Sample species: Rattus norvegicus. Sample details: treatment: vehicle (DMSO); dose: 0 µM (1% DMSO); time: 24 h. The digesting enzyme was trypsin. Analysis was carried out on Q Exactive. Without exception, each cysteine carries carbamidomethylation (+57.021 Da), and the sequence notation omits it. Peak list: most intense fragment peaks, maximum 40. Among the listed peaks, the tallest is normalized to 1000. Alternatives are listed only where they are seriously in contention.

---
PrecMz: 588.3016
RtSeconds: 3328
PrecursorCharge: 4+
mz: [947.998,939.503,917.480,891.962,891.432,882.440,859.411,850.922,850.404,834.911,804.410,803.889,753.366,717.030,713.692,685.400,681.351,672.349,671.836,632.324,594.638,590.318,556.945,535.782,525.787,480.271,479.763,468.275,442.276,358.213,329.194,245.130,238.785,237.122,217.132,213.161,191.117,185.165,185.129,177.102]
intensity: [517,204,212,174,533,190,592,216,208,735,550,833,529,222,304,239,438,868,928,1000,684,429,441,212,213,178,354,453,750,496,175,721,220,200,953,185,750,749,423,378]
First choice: AIQGFVQTYYEDHLKDLGPR
Reliability: secure
Elemental formula: C107H160N28O32
Mass error: +0.8 ppm
Cleavages seen: 10 of 19
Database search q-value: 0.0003
Protein match: Apolipoprotein C-IV (Apoc4, P55797)
Residues: 74-93
Fragment ions:
mz,ion
185.129,b2
329.194,y3
442.276,y4
468.275,y8²⁺
525.787,y9²⁺
590.318,y10²⁺
671.836,y11²⁺
685.400,y6
753.366,y12²⁺
803.889,y13²⁺
859.411,y14-NH3²⁺